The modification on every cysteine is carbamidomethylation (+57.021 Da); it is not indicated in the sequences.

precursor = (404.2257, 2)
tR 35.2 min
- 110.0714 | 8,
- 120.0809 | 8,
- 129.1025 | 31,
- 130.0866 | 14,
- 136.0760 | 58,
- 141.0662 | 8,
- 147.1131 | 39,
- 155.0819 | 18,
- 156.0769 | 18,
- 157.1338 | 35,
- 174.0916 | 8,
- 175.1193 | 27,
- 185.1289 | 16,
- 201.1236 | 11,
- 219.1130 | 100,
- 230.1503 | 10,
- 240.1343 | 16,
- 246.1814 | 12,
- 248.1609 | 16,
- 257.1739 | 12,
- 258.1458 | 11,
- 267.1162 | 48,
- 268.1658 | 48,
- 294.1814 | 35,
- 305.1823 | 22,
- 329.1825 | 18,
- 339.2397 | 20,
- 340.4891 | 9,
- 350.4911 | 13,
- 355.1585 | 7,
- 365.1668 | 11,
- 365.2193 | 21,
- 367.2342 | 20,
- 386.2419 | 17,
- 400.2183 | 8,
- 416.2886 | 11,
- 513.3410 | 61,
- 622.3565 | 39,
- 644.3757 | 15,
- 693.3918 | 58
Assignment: YMPGLVK
P(correct): 99%
Modified residues: none
Matched intensity: 38%
Backbone bonds with an ion: 5 of 6
From protein: Radical SAM (Moth_0197, Q2RM07)
Taxon: Moorella thermoacetica
What each peak is: y1-H2O 129.1025, y1-NH3 130.0866, imm. Y 136.0760, y1 147.1131, y2 246.1814, y5++ 257.1739, a2 267.1162, internal PGL 268.1658, internal PGLV 367.2342, y4 416.2886, y5 513.3410, y6 644.3757
Further peaks fit a co-eluting peptide: IAGSLAFK (2+), giving b2 185.1289, y2 294.1814, b4 329.1825, y3 365.2193, y6 622.3565, y7 693.3918

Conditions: The sample material stems from Moorella thermoacetica ATCC 39073. Proteomics of the Moorella thermoacetica-CdS photosynthetic biohybrid system, aiming to clarify electron transport, CO2 fixation and energy production. Recorded for this sample: strain: ATCC 39073. Proteolysis was carried out with trypsin. Tandem mass spectra were obtained on Orbitrap Fusion Lumos by means of HCD fragmentation.